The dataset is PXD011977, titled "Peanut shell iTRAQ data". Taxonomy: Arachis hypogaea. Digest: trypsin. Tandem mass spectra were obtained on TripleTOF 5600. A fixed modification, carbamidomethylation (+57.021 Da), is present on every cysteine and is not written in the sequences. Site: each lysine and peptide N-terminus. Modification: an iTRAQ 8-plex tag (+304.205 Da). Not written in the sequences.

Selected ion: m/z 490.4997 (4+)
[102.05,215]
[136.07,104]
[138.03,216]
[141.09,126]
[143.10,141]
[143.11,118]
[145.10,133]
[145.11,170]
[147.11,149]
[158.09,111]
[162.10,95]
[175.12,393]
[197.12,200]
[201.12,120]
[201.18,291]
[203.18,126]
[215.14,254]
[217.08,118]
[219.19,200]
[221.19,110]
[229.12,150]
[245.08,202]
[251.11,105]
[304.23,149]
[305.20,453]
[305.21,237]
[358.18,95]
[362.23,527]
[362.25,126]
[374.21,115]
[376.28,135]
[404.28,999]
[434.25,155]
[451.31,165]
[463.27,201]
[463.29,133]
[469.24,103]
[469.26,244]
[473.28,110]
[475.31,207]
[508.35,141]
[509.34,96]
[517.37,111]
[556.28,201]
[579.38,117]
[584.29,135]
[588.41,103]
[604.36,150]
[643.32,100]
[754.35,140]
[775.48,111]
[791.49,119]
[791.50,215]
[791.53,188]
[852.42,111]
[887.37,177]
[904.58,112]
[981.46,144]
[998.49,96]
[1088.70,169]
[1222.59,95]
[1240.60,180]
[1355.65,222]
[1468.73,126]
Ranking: {"GELDELEREDFFR": "very strong, 99%"}
Modified residues: only the fixed ones
Theoretical neutral mass: 1957.9688 Da
Mass error: +0.4 ppm
Backbone bonds with an ion: 8 of 12
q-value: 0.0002
Neutral mass: 1957.970 Da
Order taken from the database: L6-E9
Labelled peaks: y1 (175.12), y3 (469.26), y4 (584.29), y8^2 (556.28), y9 (1240.60), y10 (1355.65), y11 (1468.73), b1 (362.23), b3 (604.36), y6-17 (852.42), y7-17 (981.46), y9-18 (1222.59), a2 (463.29), whole tag (305.21)